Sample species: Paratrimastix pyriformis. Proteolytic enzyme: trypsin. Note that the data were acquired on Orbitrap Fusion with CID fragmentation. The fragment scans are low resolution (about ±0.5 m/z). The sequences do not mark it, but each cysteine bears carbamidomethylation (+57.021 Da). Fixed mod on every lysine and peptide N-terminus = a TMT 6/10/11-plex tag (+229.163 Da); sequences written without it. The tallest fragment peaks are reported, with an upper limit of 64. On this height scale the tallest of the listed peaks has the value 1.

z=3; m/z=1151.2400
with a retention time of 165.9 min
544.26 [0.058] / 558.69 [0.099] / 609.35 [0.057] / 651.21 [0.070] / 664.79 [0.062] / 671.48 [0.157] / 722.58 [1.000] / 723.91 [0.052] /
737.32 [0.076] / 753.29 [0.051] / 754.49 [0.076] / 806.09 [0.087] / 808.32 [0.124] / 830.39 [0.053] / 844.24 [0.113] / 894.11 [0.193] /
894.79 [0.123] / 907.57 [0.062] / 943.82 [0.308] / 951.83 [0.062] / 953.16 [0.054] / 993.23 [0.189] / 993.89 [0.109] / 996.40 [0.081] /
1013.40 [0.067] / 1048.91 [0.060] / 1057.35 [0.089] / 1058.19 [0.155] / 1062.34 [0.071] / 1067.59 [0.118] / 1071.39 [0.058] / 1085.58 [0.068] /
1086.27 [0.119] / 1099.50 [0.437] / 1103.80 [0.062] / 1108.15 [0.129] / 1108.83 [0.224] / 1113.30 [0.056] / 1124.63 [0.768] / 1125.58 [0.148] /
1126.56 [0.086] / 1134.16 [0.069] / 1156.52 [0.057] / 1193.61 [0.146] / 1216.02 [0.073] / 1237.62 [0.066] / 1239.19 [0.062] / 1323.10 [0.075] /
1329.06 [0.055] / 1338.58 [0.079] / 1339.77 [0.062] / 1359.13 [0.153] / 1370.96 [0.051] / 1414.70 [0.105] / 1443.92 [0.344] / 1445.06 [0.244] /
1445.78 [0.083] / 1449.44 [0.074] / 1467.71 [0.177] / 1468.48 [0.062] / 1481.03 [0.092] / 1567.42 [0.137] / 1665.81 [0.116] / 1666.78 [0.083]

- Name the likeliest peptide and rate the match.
  - IRGDQTSEVIDPFVVVETIGCVAEDCASR (prob. 99%)

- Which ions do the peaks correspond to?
  671.48 -> b4; 722.58 -> b11++; 737.32 -> y6; 808.32 -> y7; 894.11 -> b14++; 907.57 -> y8; 943.82 -> b15++; 993.23 -> b16++; 1067.59 -> y9; 1099.50 -> b18-H2O++ or b8-NH3; 1108.15 -> b18++; 1124.63 -> y10; 1125.58 -> y10 iso1; 1193.61 -> b20++; 1237.62 -> y11; 1323.10 -> b22++; 1338.58 -> y12; 1339.77 -> y12 iso1; 1443.92 -> b11; 1445.06 -> b11 iso1; 1467.71 -> y13; 1665.81 -> y15; 1666.78 -> y15 iso1

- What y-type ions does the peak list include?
  y6, y7, y8, y9, y10, y11, y12, y13 and y15.

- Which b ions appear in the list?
  b4, b11, b14, b15, b16, b18, b20 and b22.